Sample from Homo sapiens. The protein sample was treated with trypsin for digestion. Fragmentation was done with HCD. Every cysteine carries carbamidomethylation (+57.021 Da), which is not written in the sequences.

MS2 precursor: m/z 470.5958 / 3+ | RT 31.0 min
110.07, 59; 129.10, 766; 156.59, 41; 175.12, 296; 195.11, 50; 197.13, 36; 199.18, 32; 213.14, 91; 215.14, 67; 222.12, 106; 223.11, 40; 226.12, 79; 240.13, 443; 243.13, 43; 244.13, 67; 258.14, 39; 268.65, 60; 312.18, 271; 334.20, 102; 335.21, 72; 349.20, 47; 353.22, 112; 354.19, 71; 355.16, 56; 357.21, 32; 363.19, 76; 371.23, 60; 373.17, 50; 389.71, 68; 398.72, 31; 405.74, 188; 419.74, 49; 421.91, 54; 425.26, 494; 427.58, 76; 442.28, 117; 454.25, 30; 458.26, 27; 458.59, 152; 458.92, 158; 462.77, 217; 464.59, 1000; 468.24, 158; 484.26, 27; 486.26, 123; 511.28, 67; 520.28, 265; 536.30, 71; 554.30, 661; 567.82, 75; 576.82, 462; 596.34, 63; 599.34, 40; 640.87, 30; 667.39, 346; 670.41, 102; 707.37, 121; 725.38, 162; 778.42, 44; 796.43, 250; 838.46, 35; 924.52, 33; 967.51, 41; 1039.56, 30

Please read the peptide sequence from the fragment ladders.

The neutral mass is 1408.766 Da for the 3+ precursor at m/z 470.5958.

y ions: C-terminus first, starting mass water plus a proton (19.018):
y1 175.12: +156.10 = R
y2 312.18: +137.06 = H
y3 425.26: +113.08 = L/I
y4 554.30: +129.04 = E
y5 667.39: +113.09 = L/I
y6 796.43: +129.04 = E
y7 924.52: +128.09 = K
y8 1039.56: +115.04 = D
The last y ion falls 370.21 short of MH+, which corresponds to an open gap

Reading the b ions from the N-terminus, with a proton (1.007) as the start:
b2 258.14: +257.13 = a gap (could be A + W, or E + K, or R + T, in either order)
b3 371.23: +113.09 = L/I
b4 486.26: +115.03 = D

Combined: [257.13 Da]LDKELELHR. These steps give only the mass of each gap. Read L as L or I.

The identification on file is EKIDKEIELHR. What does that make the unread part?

Gap 257.13 -> EK (257.138)
The whole peptide comes to 1408.767 Da, against 1408.766 measured.

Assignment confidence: 0.99
Fragment ions:
175.12 → y1
312.18 → y2
156.59 → y2^2
425.26 → y3
213.14 → y3^2
554.30 → y4
667.39 → y5
334.20 → y5^2
796.43 → y6
398.72 → y6^2
924.52 → y7
462.77 → y7^2
1039.56 → y8
520.28 → y8^2
576.82 → y9^2
640.87 → y10^2
427.58 → y10^3
258.14 → b2
371.23 → b3
486.26 → b4
536.30 → y4-H2O
268.65 → y4-H2O^2
778.42 → y6-H2O
389.71 → y6-H2O^2
454.25 → y7-NH3^2
511.28 → y8-H2O^2
567.82 → y9-H2O^2
240.13 → b2-H2O
353.22 → b3-H2O
468.24 → b4-H2O
596.34 → b5-H2O
725.38 → b6-H2O
363.19 → b6-H2O^2
838.46 → b7-H2O
419.74 → b7-H2O^2
967.51 → b8-H2O
484.26 → b8-H2O^2
458.26 → a4
464.59 → parent-H2O^3
215.14 → int EI-CO
243.13 → int EI
244.13 → int DK
355.16 → int DKE-H2O
357.21 → int KID
373.17 → int DKE
110.07 → immonium H